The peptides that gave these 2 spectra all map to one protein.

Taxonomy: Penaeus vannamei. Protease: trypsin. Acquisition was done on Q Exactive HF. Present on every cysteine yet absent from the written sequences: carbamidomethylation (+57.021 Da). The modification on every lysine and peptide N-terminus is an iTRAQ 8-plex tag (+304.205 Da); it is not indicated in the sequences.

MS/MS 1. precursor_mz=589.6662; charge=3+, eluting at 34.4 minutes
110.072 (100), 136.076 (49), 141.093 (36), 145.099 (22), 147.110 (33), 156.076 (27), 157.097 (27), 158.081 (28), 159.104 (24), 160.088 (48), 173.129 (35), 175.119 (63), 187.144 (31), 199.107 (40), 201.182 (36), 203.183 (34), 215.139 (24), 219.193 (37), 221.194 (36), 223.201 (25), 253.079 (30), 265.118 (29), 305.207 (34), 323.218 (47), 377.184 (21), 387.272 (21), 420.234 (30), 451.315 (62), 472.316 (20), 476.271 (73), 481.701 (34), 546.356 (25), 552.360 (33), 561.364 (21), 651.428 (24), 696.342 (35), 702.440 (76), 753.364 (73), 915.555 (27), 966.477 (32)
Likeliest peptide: GNLLVNVGPTHEGR, almost certain, 99%
Fragment ions: Imm-H at 110.072 | y1+ at 175.119 | y7++ at 377.184 | b2+ at 476.271 | a3+ at 561.364 | y6+ at 696.342 | b4+ at 702.440 | y7+ at 753.364 | b6+ at 915.555 | y9+ at 966.477

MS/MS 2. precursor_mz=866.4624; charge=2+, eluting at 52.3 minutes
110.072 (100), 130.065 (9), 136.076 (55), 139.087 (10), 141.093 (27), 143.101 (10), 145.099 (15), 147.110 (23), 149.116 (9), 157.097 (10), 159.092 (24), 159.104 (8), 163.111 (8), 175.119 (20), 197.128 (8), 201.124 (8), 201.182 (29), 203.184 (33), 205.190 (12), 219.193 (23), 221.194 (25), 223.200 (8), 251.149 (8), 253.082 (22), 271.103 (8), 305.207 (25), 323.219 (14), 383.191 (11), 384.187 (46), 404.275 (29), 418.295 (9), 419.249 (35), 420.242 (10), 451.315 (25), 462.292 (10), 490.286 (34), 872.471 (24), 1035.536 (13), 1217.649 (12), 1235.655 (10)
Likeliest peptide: NAPLGDYLSIHDL, almost certain, 99%
Fragment ions: Imm-H at 110.072 | Imm-Y at 136.076 | internal-LS at 201.124 | internal-IH at 251.149 | internal-PLGD at 383.191 | y3+ at 384.187 | b1+ at 419.249 | a2+ at 462.292 | b2+ at 490.286 | b6+ at 872.471 | b7+ at 1035.536 | b9-H2O+ at 1217.649 | b9+ at 1235.655

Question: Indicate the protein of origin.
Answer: Putative alpha-L-fucosidase (C7M84_020018, A0A3R7LT31).

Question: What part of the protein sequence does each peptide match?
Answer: NAPLGDYLSIHDL (292-304), GNLLVNVGPTHEGR (316-329).

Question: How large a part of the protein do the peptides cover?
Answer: The coverage comes to 27 of 488 residues, or 6%.